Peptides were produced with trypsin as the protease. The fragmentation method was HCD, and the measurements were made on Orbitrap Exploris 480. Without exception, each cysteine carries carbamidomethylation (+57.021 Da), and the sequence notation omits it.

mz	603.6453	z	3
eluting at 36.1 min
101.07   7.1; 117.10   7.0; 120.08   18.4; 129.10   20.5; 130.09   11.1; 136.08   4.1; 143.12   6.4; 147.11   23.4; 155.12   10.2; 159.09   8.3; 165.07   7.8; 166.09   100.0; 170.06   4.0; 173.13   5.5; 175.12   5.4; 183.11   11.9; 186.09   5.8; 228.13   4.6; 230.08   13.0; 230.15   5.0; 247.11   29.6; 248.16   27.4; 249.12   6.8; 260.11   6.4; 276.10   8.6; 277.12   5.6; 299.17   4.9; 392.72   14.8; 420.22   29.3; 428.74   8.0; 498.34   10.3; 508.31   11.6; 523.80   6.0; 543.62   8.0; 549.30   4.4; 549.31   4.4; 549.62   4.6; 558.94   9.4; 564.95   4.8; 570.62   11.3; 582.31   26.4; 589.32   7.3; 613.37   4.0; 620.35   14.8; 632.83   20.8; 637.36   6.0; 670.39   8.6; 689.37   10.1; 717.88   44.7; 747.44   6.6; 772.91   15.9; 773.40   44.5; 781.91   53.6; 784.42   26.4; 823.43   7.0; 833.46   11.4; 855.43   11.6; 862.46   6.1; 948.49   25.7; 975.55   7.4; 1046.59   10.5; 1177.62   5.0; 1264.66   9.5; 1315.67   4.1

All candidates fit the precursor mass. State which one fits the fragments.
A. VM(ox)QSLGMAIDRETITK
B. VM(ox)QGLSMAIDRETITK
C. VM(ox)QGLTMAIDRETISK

(B)
Looking at matched b and y ions, we get 13 for A, 16 for B and 9 for C.

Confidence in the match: 0.99
Annotation: imm. Q (101.07) | y1-H2O (129.10) | y1-NH3 (130.09) | y1 (147.11) | b2-CH4SO (183.11) | internal QG (186.09) | y2-H2O (230.15) | b2 (247.11) | y2 (248.16) | internal M(ox)Q (276.10) | internal QGL (299.17) | y9^2 (523.80) | y15^3 (570.62) | parent-CH4SO^3 (582.31) | y10^2 (589.32) | y11^2 (632.83) | y12^2 (689.37) | y13^2 (717.88) | y6 (747.44) | y14-H2O^2 (772.91) | y14-NH3^2 (773.40) | y14^2 (781.91) | y15-CH4SO^2 (823.43) | y15^2 (855.43) | y7 (862.46) | y8 (975.55) | y9 (1046.59) | y10 (1177.62) | y11 (1264.66)